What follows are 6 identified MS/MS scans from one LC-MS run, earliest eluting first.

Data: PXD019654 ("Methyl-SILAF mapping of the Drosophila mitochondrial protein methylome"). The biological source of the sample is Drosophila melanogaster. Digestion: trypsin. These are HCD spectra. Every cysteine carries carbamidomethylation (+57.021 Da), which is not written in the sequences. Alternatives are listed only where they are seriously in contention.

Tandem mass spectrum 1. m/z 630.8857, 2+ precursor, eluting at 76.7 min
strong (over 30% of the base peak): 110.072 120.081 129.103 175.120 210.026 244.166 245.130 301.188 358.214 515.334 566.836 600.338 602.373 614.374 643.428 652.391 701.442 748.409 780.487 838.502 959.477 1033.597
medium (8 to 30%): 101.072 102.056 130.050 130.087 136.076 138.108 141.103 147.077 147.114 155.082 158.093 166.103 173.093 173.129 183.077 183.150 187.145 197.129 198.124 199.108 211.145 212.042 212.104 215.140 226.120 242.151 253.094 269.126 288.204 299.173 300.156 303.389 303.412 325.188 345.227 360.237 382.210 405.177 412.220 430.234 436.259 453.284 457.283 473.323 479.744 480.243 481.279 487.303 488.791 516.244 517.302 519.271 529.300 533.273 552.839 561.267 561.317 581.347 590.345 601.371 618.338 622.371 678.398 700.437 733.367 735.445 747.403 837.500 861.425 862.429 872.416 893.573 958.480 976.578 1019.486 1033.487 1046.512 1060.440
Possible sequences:
- VGPNLHGLIGRK, probability 99%
Peak assignments: 147.114 y1, 360.237 y3, 473.323 y4, 643.428 y6, 780.487 y7, 893.573 y8, 552.839 y10++, 581.347 y11++, 481.279 b5, 618.338 b6, 130.087 y1-NH3, 129.103 a2, 453.284 a5, 590.345 a6, 622.371 prec-NH3++, 269.126 GPN internal, 325.188 PNL internal, 382.210 GPNL internal, 519.271 PNLHG internal, 110.072 imm H
Likely co-fragmented peptide: ITSPQGDTVWR [z=2] - 175.120 y1, 215.140 b2, 561.317 y4, 733.367 y6, 861.425 y7, 958.480 y8

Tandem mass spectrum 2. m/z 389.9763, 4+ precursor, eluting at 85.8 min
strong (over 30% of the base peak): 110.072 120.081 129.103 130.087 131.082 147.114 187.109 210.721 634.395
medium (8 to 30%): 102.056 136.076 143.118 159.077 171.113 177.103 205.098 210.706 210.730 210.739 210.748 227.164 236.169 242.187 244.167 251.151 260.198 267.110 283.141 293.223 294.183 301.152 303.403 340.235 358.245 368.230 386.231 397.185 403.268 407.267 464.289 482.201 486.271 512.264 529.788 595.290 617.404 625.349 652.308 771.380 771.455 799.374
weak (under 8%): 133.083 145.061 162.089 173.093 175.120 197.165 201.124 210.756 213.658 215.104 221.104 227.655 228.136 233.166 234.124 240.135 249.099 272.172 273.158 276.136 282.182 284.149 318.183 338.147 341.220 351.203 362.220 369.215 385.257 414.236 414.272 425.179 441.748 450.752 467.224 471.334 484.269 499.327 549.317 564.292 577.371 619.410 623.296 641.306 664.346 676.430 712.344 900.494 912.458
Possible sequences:
- LKGSISAEHGIGFLK, probability 99%
Peak assignments: 147.114 y1, 260.198 y2, 407.267 y3, 464.289 y4, 577.371 y5, 634.395 y6, 771.455 y7, 386.231 y7++, 900.494 y8, 450.752 y8++, 486.271 y9++, 529.788 y10++, 242.187 b2, 499.327 b5, 129.103 y1-H2O, 130.087 y1-NH3, 441.748 y8-H2O++, 282.182 b3-NH3, 368.230 b4-H2O, 369.215 b4-NH3, 471.334 a5, 228.136 GIG internal, 273.158 KGS internal, 318.183 IGF internal, 338.147 AEH internal, 425.179 SAEH internal, 102.056 imm E, 110.072 imm H, 120.081 imm F

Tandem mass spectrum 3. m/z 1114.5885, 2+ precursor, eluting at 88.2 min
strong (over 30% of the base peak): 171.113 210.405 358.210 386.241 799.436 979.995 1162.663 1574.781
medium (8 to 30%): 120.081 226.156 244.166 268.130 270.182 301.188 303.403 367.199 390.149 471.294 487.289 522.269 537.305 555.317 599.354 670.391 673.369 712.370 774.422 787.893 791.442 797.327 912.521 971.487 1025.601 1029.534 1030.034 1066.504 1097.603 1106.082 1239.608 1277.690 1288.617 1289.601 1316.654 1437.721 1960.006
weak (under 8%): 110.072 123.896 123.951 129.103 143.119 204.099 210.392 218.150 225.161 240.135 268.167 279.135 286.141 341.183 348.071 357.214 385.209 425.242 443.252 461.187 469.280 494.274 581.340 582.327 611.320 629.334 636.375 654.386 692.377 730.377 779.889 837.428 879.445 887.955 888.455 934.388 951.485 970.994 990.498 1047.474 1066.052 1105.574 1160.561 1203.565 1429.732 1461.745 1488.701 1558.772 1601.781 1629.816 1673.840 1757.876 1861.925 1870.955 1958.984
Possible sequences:
- VAVPSTVHCDHLIEAQIGGPK, probability 99%
Peak assignments: 244.166 y2, 301.188 y3, 358.210 y4, 471.294 y5, 599.354 y6, 670.391 y7, 799.436 y8, 912.521 y9, 1025.601 y10, 1162.663 y11, 1277.690 y12, 1437.721 y13, 1574.781 y14, 787.893 y14++, 1673.840 y15, 837.428 y15++, 887.955 y16++, 1861.925 y17, 1958.984 y18, 979.995 y18++, 1029.534 y19++, 171.113 b2, 270.182 b3, 555.317 b6, 654.386 b7, 791.442 b8, 1066.504 b10, 1203.565 b11, 1316.654 b12, 1429.732 b13, 1558.772 b14, 779.889 b14++, 1629.816 b15, 1757.876 b16, 879.445 b16++, 1870.955 b17, 129.103 y1-H2O, 226.156 y2-H2O, 341.183 y4-NH3, 582.327 y6-NH3, 970.994 y18-H2O++, 971.487 y18-NH3++, 537.305 b6-H2O, 636.375 b7-H2O, 143.119 a2, 1105.574 prec-H2O++, 268.130 PST-H2O internal, 268.167 AVP internal, 286.141 PST internal, 385.209 VPST internal, 522.269 PSTVH internal, 110.072 imm H, 888.455 y16++ 13C, 1030.034 y19++ 13C, 1106.082 prec-H2O++ 13C

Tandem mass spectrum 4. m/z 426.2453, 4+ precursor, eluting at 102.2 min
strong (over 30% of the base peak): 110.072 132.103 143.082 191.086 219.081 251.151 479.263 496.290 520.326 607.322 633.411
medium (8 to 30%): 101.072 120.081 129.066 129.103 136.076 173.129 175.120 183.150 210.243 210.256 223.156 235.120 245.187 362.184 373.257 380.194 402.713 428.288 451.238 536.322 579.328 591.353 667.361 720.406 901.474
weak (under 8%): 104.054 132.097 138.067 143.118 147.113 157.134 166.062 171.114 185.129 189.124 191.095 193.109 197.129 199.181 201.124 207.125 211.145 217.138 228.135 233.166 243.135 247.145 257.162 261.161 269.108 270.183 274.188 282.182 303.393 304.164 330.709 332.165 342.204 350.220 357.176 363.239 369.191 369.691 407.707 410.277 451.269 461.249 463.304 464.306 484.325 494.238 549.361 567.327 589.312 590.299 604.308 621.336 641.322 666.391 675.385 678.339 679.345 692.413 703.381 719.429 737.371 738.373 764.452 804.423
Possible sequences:
- SLKVYPLPHMYVVR, probability 99%
Peak assignments: 175.120 y1, 274.188 y2, 373.257 y3, 536.322 y4, 667.361 y5, 804.423 y6, 402.713 y6++, 901.474 y7, 451.238 y7++, 201.124 b2, 428.288 b4, 591.353 b5, 257.162 y2-NH3, 410.277 b4-H2O, 173.129 a2, 104.054 imm M, 110.072 imm H, 136.076 imm Y
Likely co-fragmented peptide: SMLFVVR [z=2] - 219.081 b2, 332.165 b3, 520.326 y4, 633.411 y5, 764.452 y6

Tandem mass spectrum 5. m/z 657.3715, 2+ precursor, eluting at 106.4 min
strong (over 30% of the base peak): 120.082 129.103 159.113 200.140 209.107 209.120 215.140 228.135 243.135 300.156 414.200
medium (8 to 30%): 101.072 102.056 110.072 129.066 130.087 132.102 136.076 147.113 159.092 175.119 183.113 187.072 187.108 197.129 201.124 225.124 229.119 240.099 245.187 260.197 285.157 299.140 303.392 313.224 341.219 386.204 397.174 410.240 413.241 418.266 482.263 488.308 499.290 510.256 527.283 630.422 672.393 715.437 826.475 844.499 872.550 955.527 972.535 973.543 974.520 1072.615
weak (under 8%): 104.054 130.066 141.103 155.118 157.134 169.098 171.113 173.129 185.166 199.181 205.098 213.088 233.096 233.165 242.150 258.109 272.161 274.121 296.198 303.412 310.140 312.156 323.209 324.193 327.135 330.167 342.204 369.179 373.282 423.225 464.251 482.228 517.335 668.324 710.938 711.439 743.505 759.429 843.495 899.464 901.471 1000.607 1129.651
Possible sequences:
- EIVEQNLDLLK, probability 99%
Peak assignments: 147.113 y1, 260.197 y2, 373.282 y3, 488.308 y4, 715.437 y6, 843.495 y7, 972.535 y8, 243.135 b2, 342.204 b3, 129.103 y1-H2O, 130.087 y1-NH3, 826.475 y7-NH3, 225.124 b2-H2O, 324.193 b3-H2O, 102.056 a1, 215.140 a2, 101.072 imm Q

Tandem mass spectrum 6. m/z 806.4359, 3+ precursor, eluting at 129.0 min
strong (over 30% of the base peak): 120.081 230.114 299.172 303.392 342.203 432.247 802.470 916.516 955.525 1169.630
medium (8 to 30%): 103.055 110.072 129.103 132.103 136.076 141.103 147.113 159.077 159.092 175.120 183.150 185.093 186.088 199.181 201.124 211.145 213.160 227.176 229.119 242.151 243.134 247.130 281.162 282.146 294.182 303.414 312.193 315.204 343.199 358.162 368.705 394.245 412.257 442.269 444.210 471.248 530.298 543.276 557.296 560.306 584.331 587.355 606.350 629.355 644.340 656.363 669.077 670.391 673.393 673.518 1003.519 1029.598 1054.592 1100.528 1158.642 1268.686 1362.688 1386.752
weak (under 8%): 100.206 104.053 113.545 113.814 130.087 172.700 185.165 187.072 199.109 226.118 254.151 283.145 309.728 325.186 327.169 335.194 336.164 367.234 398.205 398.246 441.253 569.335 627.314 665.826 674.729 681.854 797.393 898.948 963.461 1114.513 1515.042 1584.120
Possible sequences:
- QGLLPLTFANPADYDKIQPTSK, probability 90%
Peak assignments: 147.113 y1, 335.194 y3, 432.247 y4, 560.306 y5, 673.393 y6, 916.516 y8, 1362.688 y12, 681.854 y12++, 1003.519 y18++, 186.088 b2, 299.172 b3, 412.257 b4, 129.103 y1-H2O, 130.087 y1-NH3, 543.276 y5-NH3, 656.363 y6-NH3, 281.162 b3-H2O, 282.146 b3-NH3, 394.245 b4-H2O, 294.182 PLT-H2O internal, 312.193 PLT internal, 327.169 QPT internal, 530.298 PLTFA internal, 644.340 PLTFAN internal, 120.081 imm F, 136.076 imm Y